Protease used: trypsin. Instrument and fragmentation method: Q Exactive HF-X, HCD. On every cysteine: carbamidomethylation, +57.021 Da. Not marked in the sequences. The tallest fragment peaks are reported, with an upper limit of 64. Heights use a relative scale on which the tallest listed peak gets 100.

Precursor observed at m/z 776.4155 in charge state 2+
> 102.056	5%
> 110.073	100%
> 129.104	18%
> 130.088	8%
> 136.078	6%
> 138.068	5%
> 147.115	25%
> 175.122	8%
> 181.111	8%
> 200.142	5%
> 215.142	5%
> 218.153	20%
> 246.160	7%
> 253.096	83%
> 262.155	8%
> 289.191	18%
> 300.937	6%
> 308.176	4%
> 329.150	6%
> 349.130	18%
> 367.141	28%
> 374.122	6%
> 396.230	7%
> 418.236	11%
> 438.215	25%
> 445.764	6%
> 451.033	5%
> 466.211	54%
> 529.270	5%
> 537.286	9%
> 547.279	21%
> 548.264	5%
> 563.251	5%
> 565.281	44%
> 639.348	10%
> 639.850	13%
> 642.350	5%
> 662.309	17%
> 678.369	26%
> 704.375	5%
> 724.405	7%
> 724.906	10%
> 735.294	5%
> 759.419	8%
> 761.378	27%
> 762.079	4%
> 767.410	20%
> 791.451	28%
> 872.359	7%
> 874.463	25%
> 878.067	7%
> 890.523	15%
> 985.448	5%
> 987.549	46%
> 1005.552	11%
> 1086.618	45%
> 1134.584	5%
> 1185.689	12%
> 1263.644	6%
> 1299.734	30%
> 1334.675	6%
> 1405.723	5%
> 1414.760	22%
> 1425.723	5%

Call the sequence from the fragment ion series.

Precursor m/z 776.4155 at 2+ works out to 1550.816 Da neutral mass.

y series, C-terminal end first, starting from the mass of water plus a proton (19.018):
y1 147.115: +128.097 = K
y2 218.153: +71.038 = A
y3 289.191: +71.038 = A
y4 418.236: +129.045 = E
y5 547.279: +129.043 = E
y6 662.309: +115.030 = D
y7 761.378: +99.069 = V
y8 874.463: +113.085 = L/I
y9 987.549: +113.086 = L/I
y10 1086.618: +99.069 = V
y11 1185.689: +99.071 = V
y12 1299.734: +114.045 = N
y13 1414.760: +115.026 = D
Delta mass, final y ion to intact peptide (MH+): 137.06 = H

Reading the b ions from the N-terminus, with a proton (1.007) as the start:
b2 253.096: +252.089 = a gap that may be D + H (this step gives no order)
b3 367.141: +114.045 = N
b4 466.211: +99.070 = V
b5 565.281: +99.070 = V
b6 678.369: +113.088 = L/I
b7 791.451: +113.082 = L/I
b8 890.523: +99.072 = V
b9 1005.552: +115.029 = D
b11 1263.644: +258.092 = a mass that would fit E + E
b12 1334.675: +71.031 = A
b13 1405.723: +71.048 = A
Step from the final b ion to the whole peptide (MH+ - H2O): 128.09 = K

matched_peptide = HDNVVLIVDEEAAK; calculated_mass = 1550.794 Da. Note that the steps do not separate L from I.

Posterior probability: 99%
Marked peaks:
- 102.056: immonium E
- 110.073: immonium H
- 129.104: y1-H2O+
- 130.088: y1-NH3+
- 147.115: y1+
- 200.142: y2-H2O+
- 218.153: y2+
- 253.096: b2+
- 289.191: y3+
- 329.150: int. DNV
- 349.130: b3-H2O+
- 367.141: b3+
- 374.122: int. DEE
- 396.230: b7++
- 418.236: y4+
- 438.215: a4+
- 445.764: b8++
- 466.211: b4+
- 529.270: y5-H2O+
- 537.286: a5+
- 547.279: y5+
- 565.281: b5+
- 662.309: y6+
- 678.369: b6+
- 761.378: y7+
- 767.410: p-H2O++
- 791.451: b7+
- 874.463: y8+
- 890.523: b8+
- 987.549: y9+
- 1005.552: b9+
- 1086.618: y10+
- 1185.689: y11+
- 1263.644: b11+
- 1299.734: y12+
- 1334.675: b12+
- 1405.723: b13+
- 1414.760: y13+